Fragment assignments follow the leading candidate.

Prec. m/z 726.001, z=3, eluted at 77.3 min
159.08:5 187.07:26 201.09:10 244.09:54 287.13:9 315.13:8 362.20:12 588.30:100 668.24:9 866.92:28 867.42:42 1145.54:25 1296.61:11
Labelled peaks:
- int. AD-28, 159.08
- int. AD, 187.07
- int. AE, 201.09
- b3, 244.09
- a4, 287.13
- b4, 315.13
- y3, 362.20
- y5, 588.30
- y15^2+, 866.92
- y15^2+ 13C, 867.42
- y11, 1296.61
Best hit: GADAEPTTHFGYQNVPESQK
Probability: 90%
Molecular formula: C94H138N26O34; Intensity explained: 90%; Backbone bonds with an ion: 6 of 19; Species: Pseudomonas aeruginosa; Observed mass: 2174.981 Da; Order taken from the database: G1-D3, P6-H9, F10-V15, P16-E17, S18-K20

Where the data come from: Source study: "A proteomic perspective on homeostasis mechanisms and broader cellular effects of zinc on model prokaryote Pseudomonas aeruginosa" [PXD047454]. Sample species: Pseudomonas aeruginosa PAO1. Conditions of this sample: material: cells; medium: M9 minimal medium; time: 16 h (mid-log phase). Proteins were cut into peptides with trypsin. The experiment used Q Exactive as its mass spectrometer.